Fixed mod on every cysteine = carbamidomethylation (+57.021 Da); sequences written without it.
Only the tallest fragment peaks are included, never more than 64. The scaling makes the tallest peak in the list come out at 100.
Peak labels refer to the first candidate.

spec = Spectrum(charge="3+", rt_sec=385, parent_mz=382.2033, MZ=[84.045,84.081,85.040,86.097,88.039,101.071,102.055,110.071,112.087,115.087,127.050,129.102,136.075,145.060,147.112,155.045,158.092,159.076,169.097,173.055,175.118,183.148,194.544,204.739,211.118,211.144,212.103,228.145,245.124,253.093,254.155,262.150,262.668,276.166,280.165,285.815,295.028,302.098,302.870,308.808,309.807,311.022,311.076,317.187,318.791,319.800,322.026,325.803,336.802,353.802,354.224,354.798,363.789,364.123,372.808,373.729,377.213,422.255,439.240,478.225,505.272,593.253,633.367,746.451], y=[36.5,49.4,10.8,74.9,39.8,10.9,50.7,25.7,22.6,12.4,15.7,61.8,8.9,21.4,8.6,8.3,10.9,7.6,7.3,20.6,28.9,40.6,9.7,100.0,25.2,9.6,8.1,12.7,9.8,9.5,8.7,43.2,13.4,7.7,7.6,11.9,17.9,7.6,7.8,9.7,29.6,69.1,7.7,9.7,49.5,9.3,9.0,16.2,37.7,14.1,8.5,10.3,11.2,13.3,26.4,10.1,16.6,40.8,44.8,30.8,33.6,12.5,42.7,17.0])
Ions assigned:
175.12	y1 +R
276.17	y2 +T
377.21	y3 +T
505.27	y4 +Q
633.37	y5 +K
317.19	y5^2
746.45	y6 +L
373.73	y6^2
422.26	y7^2 +P
173.06	b2 +DG
302.10	b3 +E
158.09	y1-NH3
155.05	b2-H2O
88.04	a1
145.06	a2
84.05	imm(E-H2O)
84.08	imm(K-NH3)
86.10	imm(L/I)
101.07	imm(Q)
102.06	imm(E)
112.09	imm(R-NH3)
Rank 1: DGEPLKQTTR
Match confidence: almost certain, 99%
Modified residues: none
Calculated mass: 1143.5884 Da
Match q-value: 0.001
Source protein: Titin (Ttn, A2ASS6)
Location: 26137-26146
Organism: Mus musculus
Measured neutral mass: 1143.588 Da
Order not shown by the fragments: D1-G2

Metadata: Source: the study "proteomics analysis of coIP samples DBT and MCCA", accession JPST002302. The analysed material came from Mus musculus. Sample details: genotype: wild type; treatment: IgG control pull-down. Digestion enzyme: trypsin. Instrument and fragmentation method: Q Exactive, HCD.